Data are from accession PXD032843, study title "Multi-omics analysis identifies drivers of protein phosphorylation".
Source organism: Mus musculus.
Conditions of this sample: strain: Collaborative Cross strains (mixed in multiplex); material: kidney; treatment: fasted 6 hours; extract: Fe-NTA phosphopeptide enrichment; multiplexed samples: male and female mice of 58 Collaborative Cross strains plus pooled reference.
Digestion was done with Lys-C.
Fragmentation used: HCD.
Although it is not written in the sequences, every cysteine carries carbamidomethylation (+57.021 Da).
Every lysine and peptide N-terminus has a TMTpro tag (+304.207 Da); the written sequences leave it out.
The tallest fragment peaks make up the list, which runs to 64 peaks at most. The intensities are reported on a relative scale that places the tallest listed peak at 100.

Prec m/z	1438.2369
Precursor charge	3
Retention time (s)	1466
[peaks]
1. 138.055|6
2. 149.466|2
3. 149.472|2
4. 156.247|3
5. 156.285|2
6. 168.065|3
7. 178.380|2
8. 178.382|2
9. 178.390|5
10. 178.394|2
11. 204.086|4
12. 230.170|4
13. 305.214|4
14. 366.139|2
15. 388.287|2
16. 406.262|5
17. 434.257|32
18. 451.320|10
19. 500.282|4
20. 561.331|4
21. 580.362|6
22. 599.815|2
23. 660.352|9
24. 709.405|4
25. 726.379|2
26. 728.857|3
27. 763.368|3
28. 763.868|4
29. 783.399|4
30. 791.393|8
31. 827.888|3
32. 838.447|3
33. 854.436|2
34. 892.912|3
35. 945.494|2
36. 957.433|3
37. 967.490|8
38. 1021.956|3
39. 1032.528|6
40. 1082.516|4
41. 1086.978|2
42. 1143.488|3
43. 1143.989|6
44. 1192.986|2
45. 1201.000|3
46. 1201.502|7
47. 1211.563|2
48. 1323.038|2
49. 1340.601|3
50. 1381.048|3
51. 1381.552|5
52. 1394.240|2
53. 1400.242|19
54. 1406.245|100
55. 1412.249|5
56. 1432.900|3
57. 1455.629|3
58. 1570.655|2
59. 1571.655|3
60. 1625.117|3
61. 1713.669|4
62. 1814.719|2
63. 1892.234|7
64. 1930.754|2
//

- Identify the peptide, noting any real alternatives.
  EPEMPGPREES[+79.9663]EEEEEDDEDDDEEDEEEEK, 99%

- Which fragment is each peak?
  tag ion (305.21), a1 (406.26), b1 (434.26), y1 (451.32), y2 (580.36), b8²⁺ (599.82), b3 (660.35), y3 (709.41), b10²⁺ (728.86), b11-H3PO4²⁺ (763.37), b11-H3PO4²⁺+i (763.87), b4 (791.39), b12-H3PO4²⁺ (827.89), y4 (838.45), y5 (967.49), y6 (1082.52), b17-H3PO4²⁺ (1143.49), b17-H3PO4²⁺+i (1143.99), b18-H3PO4²⁺ (1201.00), b18-H3PO4²⁺+i (1201.50), y7 (1211.56), b20-H3PO4²⁺ (1323.04), y8 (1340.60), y9 (1455.63), y10 (1570.66), y10+i (1571.66), y12 (1814.72)